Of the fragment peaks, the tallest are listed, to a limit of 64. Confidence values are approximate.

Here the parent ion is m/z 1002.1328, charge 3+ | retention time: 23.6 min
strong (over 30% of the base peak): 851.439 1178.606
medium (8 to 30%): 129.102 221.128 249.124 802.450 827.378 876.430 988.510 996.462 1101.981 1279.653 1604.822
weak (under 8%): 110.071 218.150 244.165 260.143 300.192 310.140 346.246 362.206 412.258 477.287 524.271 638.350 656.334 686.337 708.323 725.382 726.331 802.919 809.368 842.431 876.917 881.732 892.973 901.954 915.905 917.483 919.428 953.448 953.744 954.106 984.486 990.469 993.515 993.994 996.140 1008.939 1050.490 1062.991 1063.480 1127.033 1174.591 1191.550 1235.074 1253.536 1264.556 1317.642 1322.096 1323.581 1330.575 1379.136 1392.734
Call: TFIC(+71.04)SEKEEDAGPTNHWADPVEMKAK
Estimated confidence: 90%
Mods: propionamide on C4
Elemental formula: C130H198N34O44S2
Mass error: +0.8 ppm
Intensity explained: 39%
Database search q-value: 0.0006
Protein match: Phosphoenolpyruvate carboxykinase [GTP] (pckG, B2URF0)
Precursor neutral mass: 3003.377 Da
Annotated peaks: 218.150 (y2) | 346.246 (y3) | 477.287 (y4) | 802.450 (y7) | 917.483 (y8) | 988.510 (y9) | 1174.591 (y10) | 656.334 (y11 2+) | 876.430 (y16 2+) | 1062.991 (y19 2+) | 1127.033 (y20 2+) | 1191.550 (y21 2+) | 1235.074 (y22 2+) | 1322.096 (y23 2+) | 881.732 (y23 3+) | 919.428 (y24 3+) | 249.124 (b2) | 362.206 (b3) | 1253.536 (b10) | 915.905 (b16 2+) | 1008.939 (b17 2+) | 1101.981 (b19 2+) | 1264.556 (b22 2+) | 129.102 (y1-H2O) | 221.128 (a2) | 996.140 (parent-H2O 3+) | 996.462 (parent-NH3 3+) | 110.071 (Imm-H)

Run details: The sample originates from Akkermansia muciniphila ATCC BAA-835. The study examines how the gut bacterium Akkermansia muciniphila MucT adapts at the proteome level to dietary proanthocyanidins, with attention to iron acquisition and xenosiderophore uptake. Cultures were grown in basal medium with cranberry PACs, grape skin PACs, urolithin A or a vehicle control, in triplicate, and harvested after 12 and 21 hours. Cleavage enzyme: trypsin. Data were collected with HCD fragmentation on Orbitrap Exploris 480.